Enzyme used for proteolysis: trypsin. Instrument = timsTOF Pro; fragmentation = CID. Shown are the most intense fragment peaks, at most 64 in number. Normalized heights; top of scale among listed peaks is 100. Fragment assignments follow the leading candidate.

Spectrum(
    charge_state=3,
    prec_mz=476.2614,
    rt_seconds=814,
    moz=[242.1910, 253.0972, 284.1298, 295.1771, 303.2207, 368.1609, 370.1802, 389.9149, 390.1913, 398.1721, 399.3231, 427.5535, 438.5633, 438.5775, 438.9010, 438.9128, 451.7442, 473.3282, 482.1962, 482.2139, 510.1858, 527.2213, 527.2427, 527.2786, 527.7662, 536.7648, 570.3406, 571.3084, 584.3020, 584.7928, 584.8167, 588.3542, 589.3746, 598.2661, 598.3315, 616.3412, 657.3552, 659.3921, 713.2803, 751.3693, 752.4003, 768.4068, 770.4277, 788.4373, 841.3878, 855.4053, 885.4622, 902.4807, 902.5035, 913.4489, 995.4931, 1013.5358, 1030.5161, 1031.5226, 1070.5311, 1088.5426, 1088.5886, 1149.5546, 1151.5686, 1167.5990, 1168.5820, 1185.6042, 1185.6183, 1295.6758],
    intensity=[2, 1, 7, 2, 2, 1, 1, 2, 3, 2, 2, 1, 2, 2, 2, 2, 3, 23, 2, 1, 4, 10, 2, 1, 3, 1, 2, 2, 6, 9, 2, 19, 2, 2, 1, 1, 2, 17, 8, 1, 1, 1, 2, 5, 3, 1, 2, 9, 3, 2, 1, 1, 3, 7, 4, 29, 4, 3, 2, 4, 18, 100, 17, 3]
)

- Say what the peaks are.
  242.1910	b2
284.1298	PGE internal
303.2207	y2
398.1721	PGEN internal
451.7442	y8++
473.3282	y4
570.3406	y5-H2O
584.3020	y11-H2O++
584.7928	y11-NH3++
588.3542	y5
657.3552	y12++
659.3921	y6
751.3693	b7-NH3
768.4068	b7
770.4277	y7-H2O
788.4373	y7
885.4622	y8-NH3
902.4807	y8
1031.5226	y9
1070.5311	y10-H2O
1088.5426	y10
1167.5990	y11-H2O
1168.5820	y11-NH3
1185.6042	y11
1295.6758	y12-H2O

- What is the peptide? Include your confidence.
  LKPGENEADGLKR
Estimated confidence: 0.99

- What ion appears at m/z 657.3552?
  mz=657.3552; ion=y12++; description=the last 12 residues (KPGENEADGLKR), charge 2+